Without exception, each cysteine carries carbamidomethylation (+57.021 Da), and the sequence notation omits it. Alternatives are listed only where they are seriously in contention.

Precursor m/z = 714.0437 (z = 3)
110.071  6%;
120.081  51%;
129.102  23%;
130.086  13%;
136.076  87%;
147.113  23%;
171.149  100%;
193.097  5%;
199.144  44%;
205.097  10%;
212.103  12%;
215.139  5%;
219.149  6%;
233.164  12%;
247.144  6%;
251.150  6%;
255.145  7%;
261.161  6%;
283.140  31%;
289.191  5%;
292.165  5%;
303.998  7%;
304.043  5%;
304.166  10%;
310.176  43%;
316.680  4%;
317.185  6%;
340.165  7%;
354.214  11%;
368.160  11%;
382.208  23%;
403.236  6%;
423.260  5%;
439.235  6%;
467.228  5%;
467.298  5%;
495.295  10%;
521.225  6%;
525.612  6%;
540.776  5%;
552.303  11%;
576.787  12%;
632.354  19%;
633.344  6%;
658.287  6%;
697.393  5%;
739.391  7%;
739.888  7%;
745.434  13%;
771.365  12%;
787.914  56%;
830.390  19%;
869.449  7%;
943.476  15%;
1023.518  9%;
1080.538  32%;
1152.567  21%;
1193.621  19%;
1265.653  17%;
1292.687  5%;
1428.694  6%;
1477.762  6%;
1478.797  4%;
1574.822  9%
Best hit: VVFGYPGGAVLHIYDEIYK (99%)
Monoisotopic mass: 2139.1041 Da; Error: +2.4 ppm; Intensity explained: 77%; Measured neutral mass: 2139.109 Da; Residues whose order the peaks leave open: F3-G4, G7-A9, Y14-D15
Annotation: 171.149: a2 | 136.076: imm(Y) | 787.914: y14(2+) | 120.081: imm(F) | 199.144: b2 | 310.176: y2 | 1080.538: y8 | 283.140: internal PGGA | 382.208: internal PGGAV | 129.102: y1-H2O | 147.113: y1 | 1193.621: y9 | 830.390: y6 | 943.476: y7 | 130.086: y1-NH3 | 212.103: internal PGG | 552.303: y4 | 368.160: internal FGY | 495.295: internal PGGAVL | 205.097: internal FG | 304.166: internal VFG | 1574.822: y14 | 739.888: y13(2+) isotope | 739.391: y13(2+) | 869.449: y15(2+) | 110.071: imm(H) | 403.236: b4 | 219.149: internal VF-CO | 1477.762: y13 | 251.150: internal LH | 521.225: internal IYDE | 247.144: internal VF | 1292.687: y10 | 467.228: internal VFGY | 423.260: y3 | 292.165: y2-H2O | 540.776: y8(2+)

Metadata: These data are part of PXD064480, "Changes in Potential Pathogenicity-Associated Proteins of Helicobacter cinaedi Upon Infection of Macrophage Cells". Origin (species): Helicobacter cinaedi CCUG 18818 = ATCC BAA-847. Bacterial cells lysed in SDS/urea, reduced with DTT, alkylated with iodoacetamide, trypsin digested, StageTip desalted; nanoLC on 50 cm C18 column, Q Exactive HF-X DDA top-15 HCD; Mascot and X! Tandem search. The sample: strain: ATCC BAA-847. Enzymatic digestion was performed using trypsin.